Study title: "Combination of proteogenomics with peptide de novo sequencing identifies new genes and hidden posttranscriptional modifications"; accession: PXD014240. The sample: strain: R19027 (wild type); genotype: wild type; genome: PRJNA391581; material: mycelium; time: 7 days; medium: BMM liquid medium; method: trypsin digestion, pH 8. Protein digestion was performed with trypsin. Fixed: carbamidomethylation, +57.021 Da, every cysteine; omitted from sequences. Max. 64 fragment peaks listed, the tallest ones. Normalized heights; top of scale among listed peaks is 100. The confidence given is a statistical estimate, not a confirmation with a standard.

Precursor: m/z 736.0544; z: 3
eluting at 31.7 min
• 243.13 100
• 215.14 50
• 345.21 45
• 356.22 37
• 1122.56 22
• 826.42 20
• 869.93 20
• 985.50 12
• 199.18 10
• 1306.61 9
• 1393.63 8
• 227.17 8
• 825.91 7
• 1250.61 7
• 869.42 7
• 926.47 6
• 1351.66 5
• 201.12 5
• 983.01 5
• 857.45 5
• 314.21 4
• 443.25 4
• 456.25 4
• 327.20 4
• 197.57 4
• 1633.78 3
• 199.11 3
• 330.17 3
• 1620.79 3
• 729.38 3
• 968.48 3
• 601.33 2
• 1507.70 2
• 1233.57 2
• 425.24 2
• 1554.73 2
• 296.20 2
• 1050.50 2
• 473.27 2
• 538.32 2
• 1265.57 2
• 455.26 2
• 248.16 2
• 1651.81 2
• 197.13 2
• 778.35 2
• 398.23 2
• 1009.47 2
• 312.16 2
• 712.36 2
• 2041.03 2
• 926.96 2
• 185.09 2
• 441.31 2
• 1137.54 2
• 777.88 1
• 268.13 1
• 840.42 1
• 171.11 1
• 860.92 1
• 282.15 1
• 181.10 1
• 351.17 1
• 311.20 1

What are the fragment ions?
248.16: y2
345.21: y3
473.27: y4
601.33: y5
729.38: y6
857.45: y7
985.50: y8
1122.56: y9
1250.61: y10
1351.66: y11
825.91: y14++
869.42: y15++
243.13: b2
356.22: b3
327.20: y3-H2O
455.26: y4-H2O
456.25: y4-NH3
712.36: y6-NH3
840.42: y7-NH3
968.48: y8-NH3
1633.78: y14-NH3
860.92: y15-NH3++
538.32: b5-H2O
215.14: a2
171.11: int. PT-CO
181.10: int. PT-H2O
185.09: int. SP
199.11: int. PT
199.18: int. LL-CO
201.12: int. LS
227.17: int. LL
296.20: int. LLS-H2O
314.21: int. LLS
443.25: int. ELLS

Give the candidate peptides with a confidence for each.
LELLSPTTTQHQQQQQPTK (99%)

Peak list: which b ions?
b2 and b3.